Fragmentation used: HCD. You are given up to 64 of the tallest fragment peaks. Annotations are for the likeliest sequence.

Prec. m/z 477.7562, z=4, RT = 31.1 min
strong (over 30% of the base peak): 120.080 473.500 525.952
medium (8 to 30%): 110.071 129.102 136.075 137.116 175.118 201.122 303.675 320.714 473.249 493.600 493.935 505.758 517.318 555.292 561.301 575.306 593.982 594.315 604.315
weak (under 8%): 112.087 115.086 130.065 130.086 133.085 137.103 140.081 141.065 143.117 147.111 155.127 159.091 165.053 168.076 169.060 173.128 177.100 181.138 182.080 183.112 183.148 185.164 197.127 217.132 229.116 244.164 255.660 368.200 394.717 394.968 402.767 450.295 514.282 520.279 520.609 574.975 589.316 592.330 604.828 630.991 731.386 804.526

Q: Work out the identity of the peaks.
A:
immonium R-17	112.09
immonium F	120.08
b2-18	168.08
b2-17	169.06
y1	175.12
y4^2+	303.68
y5^2+	368.20
y12^4+	394.72
y12^4+ M+1	394.97
precursor-18^4+	473.25
precursor-17^4+	473.50
y11^3+	493.60
y11^3+ M+1	493.94
y7^2+	505.76
y12^3+	525.95
y8^2+	555.29
y13^3+	574.98
y13^3+ M+1	575.31
y4-17	589.32
y14^3+	593.98
y14^3+ M+1	594.32
y9^2+	604.83
y11-17^2+	731.39

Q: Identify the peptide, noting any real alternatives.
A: QGFPNRVVFQEFRQR
Confidence in the match: firm, 99%